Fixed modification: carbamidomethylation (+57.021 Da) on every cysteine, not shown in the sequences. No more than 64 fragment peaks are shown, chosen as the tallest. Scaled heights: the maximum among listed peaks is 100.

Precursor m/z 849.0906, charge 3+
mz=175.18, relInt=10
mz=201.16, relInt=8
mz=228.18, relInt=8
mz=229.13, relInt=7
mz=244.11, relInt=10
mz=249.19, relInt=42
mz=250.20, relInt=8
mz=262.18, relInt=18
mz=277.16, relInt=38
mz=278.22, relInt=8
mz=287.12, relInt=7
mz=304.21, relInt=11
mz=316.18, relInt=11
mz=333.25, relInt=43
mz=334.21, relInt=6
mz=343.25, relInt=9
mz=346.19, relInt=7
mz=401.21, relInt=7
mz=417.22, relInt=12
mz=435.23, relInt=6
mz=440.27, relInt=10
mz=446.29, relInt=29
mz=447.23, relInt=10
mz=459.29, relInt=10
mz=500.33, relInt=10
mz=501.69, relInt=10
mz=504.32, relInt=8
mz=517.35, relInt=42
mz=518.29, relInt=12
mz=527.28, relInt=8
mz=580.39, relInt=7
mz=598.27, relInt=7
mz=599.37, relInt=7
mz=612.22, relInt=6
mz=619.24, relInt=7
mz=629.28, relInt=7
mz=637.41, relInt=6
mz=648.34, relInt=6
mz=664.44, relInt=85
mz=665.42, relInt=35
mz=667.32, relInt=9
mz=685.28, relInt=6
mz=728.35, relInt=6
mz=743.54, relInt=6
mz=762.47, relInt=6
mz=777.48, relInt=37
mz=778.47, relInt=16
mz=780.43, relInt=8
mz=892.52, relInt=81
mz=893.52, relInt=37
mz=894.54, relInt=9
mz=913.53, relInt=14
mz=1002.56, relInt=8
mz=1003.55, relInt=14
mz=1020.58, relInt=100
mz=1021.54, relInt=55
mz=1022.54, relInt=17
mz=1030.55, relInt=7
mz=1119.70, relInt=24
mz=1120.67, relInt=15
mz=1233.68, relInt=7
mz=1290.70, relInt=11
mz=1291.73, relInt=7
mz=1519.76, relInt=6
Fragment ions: [(175.18, "y1 +R"), (262.18, "y2 +S"), (333.25, "y3 +A"), (446.29, "y4 +L"), (517.35, "y5 +A"), (664.44, "y6 +F"), (777.48, "y7 +I"), (892.52, "y8 +D"), (1020.58, "y9 +Q"), (1119.70, "y10 +V"), (1233.68, "y11 +N"), (1290.70, "y12 +G"), (1519.76, "y14 +ND"), (277.16, "b2 +YL"), (440.27, "b3 +Y"), (527.28, "b4 +S"), (598.27, "b5 +A"), (685.28, "b6 +S"), (343.25, "b6^2"), (913.53, "b8 +ID"), (244.11, "y2-18"), (316.18, "y3-17"), (500.33, "y5-17"), (1002.56, "y9-18"), (1003.55, "y9-17"), (580.39, "b5-18"), (667.32, "b6-18"), (780.43, "b7-18"), (619.24, "b11-18^2"), (249.19, "a2"), (447.23, "y4 isotope"), (518.29, "y5 isotope"), (665.42, "y6 isotope"), (778.47, "y7 isotope"), (893.52, "y8 isotope"), (1021.54, "y9 isotope"), (1120.67, "y10 isotope"), (1291.73, "y12 isotope")]
Peptide call: YLYSASIDLNDGNVQDIFALASR
Posterior probability: 0.99
Modified residues: none
Calculated monoisotopic mass: 2544.2496 Da
Explained intensity: 81%
Cleavages seen: 19 of 22
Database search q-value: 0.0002
From protein: Kelch-like protein 41 (KLHL41, O60662)
Protein positions: 90-112
Protein's organism: Homo sapiens
Measured neutral mass: 2544.250 Da
Order taken from the database: Y1-L2, I7-D8, N10-D11

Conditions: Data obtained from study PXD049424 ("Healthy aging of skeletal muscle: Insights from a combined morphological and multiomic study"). organism=Homo sapiens. The peptides result from digestion with trypsin. Instrument used: Orbitrap Fusion Lumos. Fragmentation used: HCD. MS2 resolution: low (0.5 m/z tolerance).